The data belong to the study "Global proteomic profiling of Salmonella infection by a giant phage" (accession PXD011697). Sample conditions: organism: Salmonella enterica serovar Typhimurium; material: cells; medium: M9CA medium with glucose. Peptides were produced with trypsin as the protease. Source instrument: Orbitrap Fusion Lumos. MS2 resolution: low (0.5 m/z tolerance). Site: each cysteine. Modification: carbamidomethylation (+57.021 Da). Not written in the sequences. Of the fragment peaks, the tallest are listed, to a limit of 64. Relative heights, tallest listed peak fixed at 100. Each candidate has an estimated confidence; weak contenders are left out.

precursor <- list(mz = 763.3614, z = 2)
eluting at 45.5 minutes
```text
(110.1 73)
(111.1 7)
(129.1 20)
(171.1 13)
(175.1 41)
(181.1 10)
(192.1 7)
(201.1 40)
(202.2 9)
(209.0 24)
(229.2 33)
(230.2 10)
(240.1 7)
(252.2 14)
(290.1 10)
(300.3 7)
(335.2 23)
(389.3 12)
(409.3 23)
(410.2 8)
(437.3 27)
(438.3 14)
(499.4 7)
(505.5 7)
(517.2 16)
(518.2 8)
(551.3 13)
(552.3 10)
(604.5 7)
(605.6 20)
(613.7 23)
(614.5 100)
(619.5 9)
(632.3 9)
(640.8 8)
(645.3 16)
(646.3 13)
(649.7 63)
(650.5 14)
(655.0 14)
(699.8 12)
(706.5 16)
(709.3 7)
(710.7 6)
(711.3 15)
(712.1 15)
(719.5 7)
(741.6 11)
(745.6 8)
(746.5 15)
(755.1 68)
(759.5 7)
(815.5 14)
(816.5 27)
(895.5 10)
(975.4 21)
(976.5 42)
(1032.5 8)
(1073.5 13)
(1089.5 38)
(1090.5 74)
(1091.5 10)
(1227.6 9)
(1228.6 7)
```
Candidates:
1) DIAHNCGLQQVDR: high, 99%
Formula: C61H100N22O22S | Calculated monoisotopic mass: 1524.7103 Da | Explained intensity: 39% | Backbone bonds with an ion: 10 of 12 | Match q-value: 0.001 | Order taken from the database: D1-I2, G7-L8
Annotation: {"y1": 175.1, "y2": 290.1, "y3": 389.3, "y4": 517.2, "y5": 645.3, "y7": 815.5, "y8": 975.4, "y9": 1089.5, "y10^2+": 613.7, "y11^2+": 649.7, "b2": 229.2, "b3": 300.3, "b4": 437.3, "b5": 551.3, "b6": 711.3, "a2": 201.1, "a4": 409.3, "H immonium": 110.1}